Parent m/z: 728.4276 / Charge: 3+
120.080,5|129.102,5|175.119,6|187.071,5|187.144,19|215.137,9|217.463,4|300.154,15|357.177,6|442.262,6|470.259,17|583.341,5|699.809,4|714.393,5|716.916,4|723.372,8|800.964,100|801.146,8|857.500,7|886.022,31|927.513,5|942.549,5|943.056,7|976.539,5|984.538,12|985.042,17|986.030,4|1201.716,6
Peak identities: y1 = 175.119, y14^2 = 716.916, y16^2 = 800.964, y17^2 = 857.500, y18^2 = 886.022, y19^2 = 942.549, b2 = 187.071, b3 = 300.154, b5 = 470.259, b6 = 583.341, a5 = 442.262, y19^2 M+1 = 943.056
Putative peptide: DALLGIPAPAVPRPVAGKPSTR 0.90
Molecular formula: C98H167N29O27
Calculated mass: 2182.2586 Da
Backbone bonds with an ion: 7 of 21
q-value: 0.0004
Protein: Microtubule-associated protein futsch (maph-1.2, A9UJN7)
Position in protein: 223-244
Protein's organism: Caenorhabditis elegans
Measured neutral mass: 2182.261 Da
Stretches of unproven order: D1-A2, P7-A8, P9-T21

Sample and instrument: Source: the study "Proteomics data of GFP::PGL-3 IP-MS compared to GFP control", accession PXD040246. Organism: Caenorhabditis elegans. Recorded for this sample: material: embryos; treatment: heat stress (26 °C); extract: GFP-Trap immunoprecipitation. The digestion used trypsin. The mass spectrometer used was Orbitrap Exploris 480, with HCD as the fragmentation method.